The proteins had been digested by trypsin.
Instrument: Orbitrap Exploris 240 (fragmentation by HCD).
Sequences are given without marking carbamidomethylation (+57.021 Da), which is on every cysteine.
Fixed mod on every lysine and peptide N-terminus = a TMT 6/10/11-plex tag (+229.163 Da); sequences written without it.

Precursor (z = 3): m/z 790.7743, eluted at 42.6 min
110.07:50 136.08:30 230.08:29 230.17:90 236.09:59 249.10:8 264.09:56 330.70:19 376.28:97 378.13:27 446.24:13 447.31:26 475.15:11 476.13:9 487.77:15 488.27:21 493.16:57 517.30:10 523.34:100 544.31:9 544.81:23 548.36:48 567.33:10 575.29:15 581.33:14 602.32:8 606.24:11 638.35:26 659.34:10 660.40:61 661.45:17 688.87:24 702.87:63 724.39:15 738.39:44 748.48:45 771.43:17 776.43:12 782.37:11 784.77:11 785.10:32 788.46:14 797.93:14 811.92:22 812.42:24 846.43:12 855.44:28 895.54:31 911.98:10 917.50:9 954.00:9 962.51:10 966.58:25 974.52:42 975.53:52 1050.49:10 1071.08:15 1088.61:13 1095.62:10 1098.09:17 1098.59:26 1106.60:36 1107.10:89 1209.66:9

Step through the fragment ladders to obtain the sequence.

With a charge of 3+, the precursor at m/z 790.7743 amounts to 2369.301 Da as a neutral molecule.

The y series is read from the C-terminus and starts from water plus a proton (19.018):
y1 376.28: +357.26 = K(+229.16)
y2 447.31: +71.03 = A
y3 548.36: +101.05 = T
y4 661.45: +113.09 = L/I
y5 748.48: +87.03 = S
y6 895.54: +147.06 = F
y7 966.58: +71.04 = A
y8 1095.62: +129.04 = E
y9 1209.66: +114.04 = N
Mass difference, last y ion to MH+: 1160.65 = a gap, not read here

b series, N-terminal end first, starting from the mass of a proton (1.007):
b2 446.24: +445.23 = tentatively D + T, or E + S, after taking off the terminal +229.16, order unknown
b3 575.29: +129.05 = E

Given the precursor mass, the b ion at 575.29 and the y ion at 1209.66 break bonds that are 586.37 apart: a gap, not read here

Combined: [445.23 Da]E[586.37 Da]NEAFSLTAK. These steps give only the mass of each gap. L = Leu or Ile.

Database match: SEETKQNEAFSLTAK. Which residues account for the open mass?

445.23 Da is [TMT6plex]-SE, whose residues add up to 445.238.
586.37 Da is TK[TMT6plex]Q, whose residues add up to 586.364.
The whole peptide comes to 2369.305 Da, against 2369.301 measured.

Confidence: very strong
Matched peaks: 376.28 -> y1+; 230.17 -> intact tag; 702.87 -> b8++; 548.36 -> y3+; 748.48 -> y5+; 738.39 -> b9++; 785.10 -> parent-NH3+++; 895.54 -> y6+; 855.44 -> b11++; 638.35 -> b7++; 447.31 -> y2+; 966.58 -> y7+; 812.42 -> b10++ M+1; 811.92 -> b10++; 661.45 -> y4+; 575.29 -> b3+; 581.33 -> b6++; 446.24 -> b2+; 846.43 -> b11-H2O++; 784.77 -> parent-H2O+++; 1095.62 -> y8+; 962.51 -> b13++; 911.98 -> b12++; 517.30 -> b5++; 954.00 -> b13-NH3++; 1209.66 -> y9+